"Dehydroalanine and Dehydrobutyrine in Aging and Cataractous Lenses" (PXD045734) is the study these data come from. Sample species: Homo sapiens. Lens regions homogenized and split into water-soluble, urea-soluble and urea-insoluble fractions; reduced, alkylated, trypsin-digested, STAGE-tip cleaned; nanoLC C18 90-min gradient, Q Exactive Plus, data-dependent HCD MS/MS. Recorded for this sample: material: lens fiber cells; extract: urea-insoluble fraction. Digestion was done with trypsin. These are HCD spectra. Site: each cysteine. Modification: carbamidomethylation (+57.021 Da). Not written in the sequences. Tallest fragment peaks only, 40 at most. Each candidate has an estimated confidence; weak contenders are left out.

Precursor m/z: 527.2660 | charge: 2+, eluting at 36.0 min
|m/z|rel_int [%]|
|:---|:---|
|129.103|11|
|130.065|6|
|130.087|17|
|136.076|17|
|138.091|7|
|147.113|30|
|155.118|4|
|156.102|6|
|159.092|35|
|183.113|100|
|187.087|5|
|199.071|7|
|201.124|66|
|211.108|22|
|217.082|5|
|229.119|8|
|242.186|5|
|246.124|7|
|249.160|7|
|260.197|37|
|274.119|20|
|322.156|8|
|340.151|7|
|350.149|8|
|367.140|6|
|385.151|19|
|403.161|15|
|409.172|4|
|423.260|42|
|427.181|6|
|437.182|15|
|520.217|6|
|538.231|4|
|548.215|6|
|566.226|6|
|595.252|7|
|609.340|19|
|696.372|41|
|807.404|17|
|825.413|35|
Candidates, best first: {"EVESWYLK": "99%"}
Modifications: none | Monoisotopic mass: 1052.5179 Da | Error: -0.4 ppm | Explained intensity: 76% | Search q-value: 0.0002 | Protein: Lactase-like protein (LCTL, Q6UWM7) | Residues: 508-515 | Observed mass: 1052.517 Da
Matched peaks: 201.124 (a2); 423.260 (y3); 696.372 (y5); 260.197 (y2); 825.413 (y6); 159.092 (immonium W); 147.113 (y1); 211.108 (b2-H2O); 274.119 (SW internal); 609.340 (y4); 385.151 (ESW-H2O internal); 807.404 (y6-H2O); 130.087 (y1-NH3); 136.076 (immonium Y); 437.182 (SWY internal); 403.161 (ESW internal); 129.103 (y1-H2O); 229.119 (b2); 322.156 (WY-CO internal); 350.149 (WY internal); 246.124 (SW-CO internal); 340.151 (b3-H2O); 199.071 (ES-H2O internal); 427.181 (b4-H2O); 566.226 (ESWY internal); 242.186 (y2-H2O); 217.082 (ES internal)